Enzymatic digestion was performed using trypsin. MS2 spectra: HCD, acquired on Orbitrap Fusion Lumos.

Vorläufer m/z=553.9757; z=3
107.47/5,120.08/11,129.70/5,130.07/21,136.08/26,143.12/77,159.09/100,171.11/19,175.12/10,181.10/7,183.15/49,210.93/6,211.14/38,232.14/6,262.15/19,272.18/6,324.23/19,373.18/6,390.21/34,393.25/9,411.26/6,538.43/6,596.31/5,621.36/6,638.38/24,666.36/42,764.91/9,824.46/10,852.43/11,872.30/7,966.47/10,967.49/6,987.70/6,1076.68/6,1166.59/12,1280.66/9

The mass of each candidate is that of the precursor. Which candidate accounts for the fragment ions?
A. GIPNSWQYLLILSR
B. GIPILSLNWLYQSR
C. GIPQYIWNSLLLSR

Selected: B, GIPILSLNWLYQSR. b and y ions that find a matching peak: 3 for A, 8 for B and 3 for C.

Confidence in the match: 99%
Peaks accounted for: 136.08 (immonium Y), 143.12 (a2), 159.09 (immonium W), 171.11 (b2), 175.12 (y1), 183.15 (int(IP-CO)), 211.14 (int(IP)), 262.15 (y2), 324.23 (int(IPI)), 373.18 (y3-NH3), 390.21 (y3), 411.26 (int(PILS)), 638.38 (int(PILSLN)), 666.36 (y5), 852.43 (y6), 966.47 (y7), 1166.59 (y9)